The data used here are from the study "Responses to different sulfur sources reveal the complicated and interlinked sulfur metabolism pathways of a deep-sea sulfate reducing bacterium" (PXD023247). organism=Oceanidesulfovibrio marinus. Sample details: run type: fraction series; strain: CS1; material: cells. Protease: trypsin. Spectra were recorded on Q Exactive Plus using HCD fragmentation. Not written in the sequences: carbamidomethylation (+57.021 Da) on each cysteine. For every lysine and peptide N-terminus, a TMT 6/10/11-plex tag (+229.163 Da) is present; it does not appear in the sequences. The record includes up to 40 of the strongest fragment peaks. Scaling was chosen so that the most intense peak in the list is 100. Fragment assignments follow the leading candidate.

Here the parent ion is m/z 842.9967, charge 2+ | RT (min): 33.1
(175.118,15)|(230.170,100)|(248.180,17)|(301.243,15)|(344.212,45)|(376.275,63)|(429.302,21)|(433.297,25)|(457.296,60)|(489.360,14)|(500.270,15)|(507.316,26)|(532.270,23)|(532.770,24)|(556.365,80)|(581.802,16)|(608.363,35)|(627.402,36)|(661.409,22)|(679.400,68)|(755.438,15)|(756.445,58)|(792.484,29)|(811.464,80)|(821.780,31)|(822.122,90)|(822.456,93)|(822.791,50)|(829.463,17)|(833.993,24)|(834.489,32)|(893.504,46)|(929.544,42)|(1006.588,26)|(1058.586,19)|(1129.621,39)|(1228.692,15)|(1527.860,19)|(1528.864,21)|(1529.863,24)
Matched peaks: 376.275 = y1 +K, 507.316 = y2 +M, 608.363 = y3 +T, 679.400 = y4 +A, 792.484 = y5 +I, 929.544 = y6 +H, 1058.586 = y7 +E, 1129.621 = y8 +A, 1228.692 = y9 +V, 344.212 = b1 +N, 457.296 = b2 +L, 556.365 = b3 +V, 627.402 = b4 +A, 756.445 = b5 +E, 893.504 = b6 +H, 1006.588 = b7 +I, 429.302 = a2, 833.993 = precursor-H2O(2+), 230.170 = whole tag, 834.489 = precursor-H2O(2+) iso1
Best candidate: NLVAEHIATMK
Match confidence: 99%
Chemical formula: C69[13C]8H131N17[15N]2O20S
Calculated mass: 1683.9748 Da
Precursor mass error: +2.4 ppm
Share of listed intensity explained: 58%
Cleavages seen: 10 of 10
Observed mass: 1683.979 Da
Termini: one end was not made by the enzyme